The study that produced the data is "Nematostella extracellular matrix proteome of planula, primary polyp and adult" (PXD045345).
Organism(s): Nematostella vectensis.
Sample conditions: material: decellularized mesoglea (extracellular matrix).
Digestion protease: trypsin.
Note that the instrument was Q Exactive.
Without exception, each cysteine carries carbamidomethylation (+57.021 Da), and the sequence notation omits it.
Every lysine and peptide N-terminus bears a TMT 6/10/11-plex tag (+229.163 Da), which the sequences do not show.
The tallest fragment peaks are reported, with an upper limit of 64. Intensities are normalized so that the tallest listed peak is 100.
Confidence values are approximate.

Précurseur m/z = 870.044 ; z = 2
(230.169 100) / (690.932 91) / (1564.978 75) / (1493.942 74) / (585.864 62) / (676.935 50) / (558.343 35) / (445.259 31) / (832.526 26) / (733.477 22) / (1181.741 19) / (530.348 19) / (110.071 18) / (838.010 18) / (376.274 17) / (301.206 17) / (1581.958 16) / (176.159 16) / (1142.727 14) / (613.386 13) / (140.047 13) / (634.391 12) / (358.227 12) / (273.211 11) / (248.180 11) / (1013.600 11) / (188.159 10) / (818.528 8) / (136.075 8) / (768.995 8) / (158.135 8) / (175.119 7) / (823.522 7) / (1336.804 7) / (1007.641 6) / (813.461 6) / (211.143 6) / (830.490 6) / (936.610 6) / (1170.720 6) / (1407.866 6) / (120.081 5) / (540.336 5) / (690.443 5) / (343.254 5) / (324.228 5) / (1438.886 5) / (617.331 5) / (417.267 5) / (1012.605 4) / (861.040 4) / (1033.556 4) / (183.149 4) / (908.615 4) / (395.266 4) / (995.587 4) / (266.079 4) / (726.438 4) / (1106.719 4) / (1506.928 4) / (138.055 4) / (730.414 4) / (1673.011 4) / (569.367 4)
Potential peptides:
#1 AGSLPASKPIIAVG, 99%
Modified residues: only the fixed ones
Monoisotopic mass: 1738.0759 Da
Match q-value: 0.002
Peptide ends: one end was not made by the enzyme
Residues the ladder does not order: P5-A6
Labelled peaks:
mz,ion
183.149,internal LP-CO
211.143,internal LP
230.169,whole tag
273.211,a1
301.206,b1
324.228,internal PII
358.227,b2
395.266,internal PIIA
417.267,a3
445.259,b3
530.348,a4
540.336,b4-H2O
558.343,b4
569.367,y6
585.864,b8 2+
613.386,internal PASK
634.391,b9 2+
690.932,b10 2+
726.438,b6
813.461,b7
823.522,b13-H2O 2+
832.526,b13 2+
861.040,precursor-H2O 2+
1142.727,a8
1170.720,b8
1181.741,y10
1438.886,y13
1493.942,b11
1564.978,b12